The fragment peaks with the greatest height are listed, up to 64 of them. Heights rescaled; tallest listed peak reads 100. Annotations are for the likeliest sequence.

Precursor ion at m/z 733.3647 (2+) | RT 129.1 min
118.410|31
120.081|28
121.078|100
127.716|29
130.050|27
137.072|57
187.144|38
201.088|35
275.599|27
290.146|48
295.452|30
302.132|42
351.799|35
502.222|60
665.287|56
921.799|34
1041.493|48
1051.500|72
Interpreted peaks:
y2 +DR	290.146
y4 +PD	502.222
y5 +Y	665.287
y9	1051.500
b2 +AE	201.088
b3 +T	302.132
Peptide matches:
- AETISSVLYPDDR [99%]
Modifications: none | Molecular formula: C63H100N16O24 | Explained intensity: 39% | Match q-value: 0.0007 | Protein match: Alpha-1,4 glucan phosphorylase (LOC112277884, A0A2K1L1I6) | Organism: Physcomitrium patens | Order taken from the database: A1-E2, S5-L8, P10-D11, D12-R13

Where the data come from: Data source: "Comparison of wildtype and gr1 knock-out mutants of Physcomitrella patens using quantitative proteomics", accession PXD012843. Organism: Physcomitrium patens. Conditions of this sample: material: protonema; treatment: low light; mixed genotypes: wild type background (plastid roGFP2 sensor line) and gr1 knockout. Digestion protease: trypsin. How were the spectra acquired? On Q Exactive, using HCD.